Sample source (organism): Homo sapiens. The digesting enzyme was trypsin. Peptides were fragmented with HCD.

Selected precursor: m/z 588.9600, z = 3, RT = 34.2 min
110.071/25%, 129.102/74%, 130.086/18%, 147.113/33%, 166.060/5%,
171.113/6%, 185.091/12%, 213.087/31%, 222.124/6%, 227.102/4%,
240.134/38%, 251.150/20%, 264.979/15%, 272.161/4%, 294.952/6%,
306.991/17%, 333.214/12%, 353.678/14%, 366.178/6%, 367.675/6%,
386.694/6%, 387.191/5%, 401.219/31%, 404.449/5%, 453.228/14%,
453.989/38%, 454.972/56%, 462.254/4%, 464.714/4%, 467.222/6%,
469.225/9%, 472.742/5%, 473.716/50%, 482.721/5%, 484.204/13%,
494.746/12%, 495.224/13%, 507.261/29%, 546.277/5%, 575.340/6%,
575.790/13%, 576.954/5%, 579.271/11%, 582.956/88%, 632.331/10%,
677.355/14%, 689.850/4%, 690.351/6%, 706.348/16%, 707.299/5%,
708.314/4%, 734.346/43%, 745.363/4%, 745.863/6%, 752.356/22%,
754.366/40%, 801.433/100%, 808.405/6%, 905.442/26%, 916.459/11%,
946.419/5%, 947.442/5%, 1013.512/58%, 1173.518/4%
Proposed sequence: EKEDLHPDPEIQ(deam)SVK (prob. 0.99)
Mods: deamidation on Q12
Molecular formula: C76H121N19O29
Mass error: +0.2 ppm
Share of listed intensity explained: 71%
Backbone bonds with an ion: 11 of 14
Neutral mass: 1763.858 Da
Residues the ladder does not order: E1-K2, P9-E10, S13-V14
Interpreted peaks:
mz,ion
110.071,Imm-H
129.102,y1-18
130.086,y1-17
147.113,y1
185.091,b3-18^2+
213.087,internal PD
227.102,internal PE
240.134,b2-18
251.150,internal LH
333.214,y3
366.178,internal DLH
367.675,b6-18^2+
387.191,b3
401.219,y7^2+
462.254,y4
473.716,b8-18^2+
482.721,b8^2+
484.204,b4-18
507.261,y9^2+
575.340,y5
575.790,y10^2+
582.956,parent-18^3+
632.331,y11^2+
689.850,y12^2+
690.351,y12^2+ isotope
708.314,b12-17^2+
734.346,b6-18
745.363,y13-18^2+
745.863,y13-18^2+ isotope
752.356,b6
754.366,y13^2+
801.433,y7
916.459,y8
946.419,b8-18
1013.512,y9